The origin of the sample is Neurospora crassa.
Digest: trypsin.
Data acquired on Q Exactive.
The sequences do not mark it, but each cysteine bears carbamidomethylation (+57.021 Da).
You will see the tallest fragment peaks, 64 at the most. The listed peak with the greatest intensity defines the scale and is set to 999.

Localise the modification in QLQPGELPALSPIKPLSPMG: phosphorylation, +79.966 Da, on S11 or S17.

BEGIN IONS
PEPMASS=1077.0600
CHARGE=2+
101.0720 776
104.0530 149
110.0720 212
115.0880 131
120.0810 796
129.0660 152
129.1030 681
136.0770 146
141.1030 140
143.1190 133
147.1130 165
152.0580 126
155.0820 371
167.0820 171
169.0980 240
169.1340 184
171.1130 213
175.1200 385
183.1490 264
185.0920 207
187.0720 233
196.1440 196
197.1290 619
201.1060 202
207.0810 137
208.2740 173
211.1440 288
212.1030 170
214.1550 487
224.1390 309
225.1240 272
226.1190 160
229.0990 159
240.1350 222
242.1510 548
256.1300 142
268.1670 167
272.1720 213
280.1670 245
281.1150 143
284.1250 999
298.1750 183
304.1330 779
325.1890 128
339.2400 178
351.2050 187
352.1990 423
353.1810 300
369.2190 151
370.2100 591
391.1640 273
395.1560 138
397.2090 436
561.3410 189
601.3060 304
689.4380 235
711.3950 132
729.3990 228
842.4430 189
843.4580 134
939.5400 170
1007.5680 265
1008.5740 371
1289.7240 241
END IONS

What is seen for y(4) at 391.1640, y(7) at 729.3990 and y(9) at 939.5400 fits S11 and does not fit S17. It is on S11, making the peptide QLQPGELPALS[Phospho]PIKPLSPMG.

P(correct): 99%
Matched peaks: 101.07 = a(1), 104.05 = Imm-M, 207.08 = y(2), 214.16 = a(2), 224.14 = b(2)-H2O, 225.12 = b(2)-NH3, 242.15 = b(2), 280.17 = int(PLS-H2O), 284.13 = int(PGE), 298.18 = int(PLS), 304.13 = y(3), 339.24 = int(PIK), 352.20 = b(3)-H2O, 353.18 = b(3)-NH3, 370.21 = b(3), 391.16 = y(4), 397.21 = int(PGEL), 601.31 = y(6), 711.40 = y(7)-H2O, 729.40 = y(7), 939.54 = y(9), 1289.72 = y(13)-H3PO4